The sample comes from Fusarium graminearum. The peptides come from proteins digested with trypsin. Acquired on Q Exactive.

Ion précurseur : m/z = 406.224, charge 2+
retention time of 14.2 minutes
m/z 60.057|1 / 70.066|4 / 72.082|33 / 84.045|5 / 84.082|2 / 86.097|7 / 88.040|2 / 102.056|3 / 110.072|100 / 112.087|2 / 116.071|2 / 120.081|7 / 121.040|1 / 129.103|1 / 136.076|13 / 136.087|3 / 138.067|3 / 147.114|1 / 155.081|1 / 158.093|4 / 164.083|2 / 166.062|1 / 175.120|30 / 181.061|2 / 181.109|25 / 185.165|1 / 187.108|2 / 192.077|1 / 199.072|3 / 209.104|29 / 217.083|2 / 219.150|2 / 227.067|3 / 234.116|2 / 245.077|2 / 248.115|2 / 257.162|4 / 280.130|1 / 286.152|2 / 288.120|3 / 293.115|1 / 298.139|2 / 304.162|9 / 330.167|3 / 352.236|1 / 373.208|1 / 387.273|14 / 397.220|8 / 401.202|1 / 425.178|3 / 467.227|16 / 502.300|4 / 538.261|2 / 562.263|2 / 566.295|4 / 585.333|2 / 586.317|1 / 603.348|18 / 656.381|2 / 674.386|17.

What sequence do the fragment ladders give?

Precursor: m/z 406.224; charge: 2+; neutral mass: 810.433 Da.

y fragments, read from the C-terminus, starting with one water and one proton (19.018):
y1 175.120: +156.102 = R
y3 387.273: +212.153 = possibly L/I + V (order not shown)
y4 502.300: +115.027 = D
y5 603.348: +101.048 = T
y6 674.386: +71.038 = A
Taking the last y ion from MH+ leaves 137.05 = H

Here is the b series, read from the N-terminus and starting from a proton (1.007):
b2 209.104: +208.097 = possibly A + H (order not shown)
b4 425.178: +216.074 = possibly D + T, or E + S (order not shown)
b5 538.261: +113.083 = L/I
What is left from the last b ion to MH+ less water: 255.17 = possibly R + V (order not shown)

Joining the ladders at b 538.261 and y 175.120: 99.07 = V

Calculated mass 810.435 Da; matched peptide HATDLVR. Telling L from I takes more than these masses.

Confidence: 0.99
Fragment matches: imm V = 72.082 | imm L/I = 86.097 | imm D = 88.040 | imm H = 110.072 | imm R-NH3 = 112.087 | y_1-NH3 = 158.093 | y_1 = 175.120 | a_2 = 181.109 | internal TD-H2O = 199.072 | b_2 = 209.104 | internal TD = 217.083 | y_2-NH3 = 257.162 | internal ATD = 288.120 | internal TDL = 330.167 | y_3 = 387.273 | precursor-H2O++ = 397.220 | internal ATDL = 401.202 | b_4 = 425.178 | y_4 = 502.300 | b_5 = 538.261 | y_5-H2O = 585.333 | y_5-NH3 = 586.317 | y_5 = 603.348 | y_6-H2O = 656.381 | y_6 = 674.386